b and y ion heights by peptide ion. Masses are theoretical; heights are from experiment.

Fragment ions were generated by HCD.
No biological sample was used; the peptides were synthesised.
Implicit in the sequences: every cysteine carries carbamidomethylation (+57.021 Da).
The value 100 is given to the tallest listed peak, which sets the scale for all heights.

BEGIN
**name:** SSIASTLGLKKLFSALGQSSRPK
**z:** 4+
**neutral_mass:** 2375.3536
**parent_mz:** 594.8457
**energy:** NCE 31
147.113 [3.3] (y1) | 175.071 [19.8] (b2) | 244.166 [3.6] (y2) | 287.669 [0.6] (y5 2+) | 288.155 [7.7] (b3) | 351.698 [2.1] (y6 2+) | 359.193 [5.1] (b4) | 380.209 [4.8] (y7 2+)
400.267 [0.8] (y3) | 436.751 [4.4] (y8 2+) | 446.225 [0.9] (b5) | 472.270 [2.5] (y9 2+) | 487.299 [5.2] (y4) | 515.786 [2.8] (y10 2+) | 554.002 [0.7] (y15 3+) | 573.009 [2.8] (y16 3+)
574.331 [13.7] (y5) | 589.320 [5.1] (y11 2+) | 600.372 [1.1] (b12 2+) | 610.703 [3.0] (y17 3+) | 644.386 [8.4] (y18 3+) | 645.862 [2.0] (y12 2+) | 673.397 [48.3] (y19 3+) | 697.076 [100.0] (y20 3+)
702.389 [6.5] (y6) | 709.909 [3.7] (y13 2+) | 734.770 [40.6] (y21 3+) | 759.411 [24.8] (y7) | 763.781 [6.9] (y22 3+) | 773.957 [2.9] (y14 2+) | 830.499 [2.1] (y15 2+) | 859.010 [9.4] (y16 2+)
872.495 [5.4] (y8) | 915.552 [2.2] (y17 2+) | 943.532 [1.2] (y9) | 966.075 [1.3] (y18 2+) | 1009.591 [1.6] (y19 2+) | 1030.564 [1.9] (y10)
END

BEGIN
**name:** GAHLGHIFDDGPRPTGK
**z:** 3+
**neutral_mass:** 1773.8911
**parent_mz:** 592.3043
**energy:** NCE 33
129.066 [17.2] (b2) | 147.113 [49.9] (y1) | 204.134 [23.6] (y2) | 266.125 [100.0] (b3) | 287.148 [20.8] (b6 2+) | 343.690 [18.0] (b7 2+) | 356.709 [92.8] (y7 2+) | 379.209 [22.0] (b4)
402.235 [10.0] (y4) | 414.222 [39.7] (y8 2+) | 417.224 [8.9] (b8 2+) | 436.230 [22.8] (b5) | 474.738 [17.0] (b9 2+) | 532.251 [13.8] (b10 2+) | 573.289 [69.1] (b6) | 601.812 [11.5] (y11 2+)
655.389 [16.1] (y6) | 670.341 [23.4] (y12 2+) | 686.373 [23.7] (b7) | 698.852 [56.6] (y13 2+) | 712.410 [52.7] (y7) | 755.394 [48.3] (y14 2+) | 814.900 [10.6] (b16 2+) | 823.924 [12.5] (y15 2+)
827.437 [26.6] (y8) | 942.464 [44.3] (y9) | 1063.496 [9.2] (b10) | 1089.532 [46.8] (y10) | 1202.616 [16.6] (y11)
END

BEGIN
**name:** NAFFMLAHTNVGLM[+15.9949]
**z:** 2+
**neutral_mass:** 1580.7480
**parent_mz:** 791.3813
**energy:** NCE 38
166.053 [100.0] (y1) | 186.087 [27.4] (b2) | 279.137 [14.6] (y2) | 333.156 [48.3] (b3) | 336.159 [7.6] (y3) | 435.227 [2.9] (y4) | 480.224 [5.1] (b4) | 549.270 [1.6] (y5)
611.265 [4.3] (b5) | 650.318 [2.9] (y6) | 724.349 [4.0] (b6) | 787.377 [5.7] (y7) | 795.386 [2.3] (b7) | 858.414 [2.8] (y8) | 932.445 [2.4] (b8) | 971.498 [6.5] (y9)
1033.492 [6.0] (b9) | 1102.538 [3.2] (y10) | 1147.535 [3.2] (b10) | 1246.604 [2.0] (b11) | 1249.607 [1.5] (y11) | 1303.625 [3.4] (b12)
END